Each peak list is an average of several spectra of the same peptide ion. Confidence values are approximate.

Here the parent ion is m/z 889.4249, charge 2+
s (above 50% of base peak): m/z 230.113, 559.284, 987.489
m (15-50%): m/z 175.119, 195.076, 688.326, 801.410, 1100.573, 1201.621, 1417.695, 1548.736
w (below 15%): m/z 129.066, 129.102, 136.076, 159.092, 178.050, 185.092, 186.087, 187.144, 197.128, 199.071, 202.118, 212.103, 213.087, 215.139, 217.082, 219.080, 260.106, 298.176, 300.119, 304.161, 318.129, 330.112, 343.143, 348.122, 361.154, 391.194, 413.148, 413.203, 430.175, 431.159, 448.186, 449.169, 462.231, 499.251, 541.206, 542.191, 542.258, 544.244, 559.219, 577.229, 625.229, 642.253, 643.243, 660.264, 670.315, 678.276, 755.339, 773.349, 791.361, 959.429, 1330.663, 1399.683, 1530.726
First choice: TQMSETIWLEPASER
ID confidence: 0.99
Elemental formula: C76H120N20O27S
Theoretical neutral mass: 1776.8352 Da
Explained intensity: 90%
Backbone bonds with an ion: 13 of 14
Source protein: TraT complement resistance protein (traT, P13979)
Residues: 38-52
Annotated peaks:
175.12,y1
304.16,y2
391.19,y3
462.23,y4
559.28,y5
688.33,y6
801.41,y7
987.49,y8
1100.57,y9
1201.62,y10
1330.66,y11
1417.70,y12
1548.74,y13
230.11,b2
361.15,b3
448.19,b4
577.23,b5
678.28,b6
791.36,b7
542.26,y5-NH3
670.32,y6-H2O
1399.68,y12-H2O
1530.73,y13-H2O
212.10,b2-H2O
213.09,b2-NH3
343.14,b3-H2O
430.18,b4-H2O
431.16,b4-NH3
559.22,b5-H2O
660.26,b6-H2O
773.35,b7-H2O
959.43,b8-H2O
202.12,a2
187.14,internal-TI-CO
197.13,internal-TI-H2O
199.07,internal-SE-H2O
215.14,internal-TI
217.08,internal-SE
219.08,internal-MS
260.11,internal-QM
300.12,internal-SET-H2O
318.13,internal-SET
330.11,internal-MSE-H2O
348.12,internal-MSE
449.17,internal-MSET
159.09,immonium W

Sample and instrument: Species of origin: Escherichia coli. MS2 fragmentation method: HCD.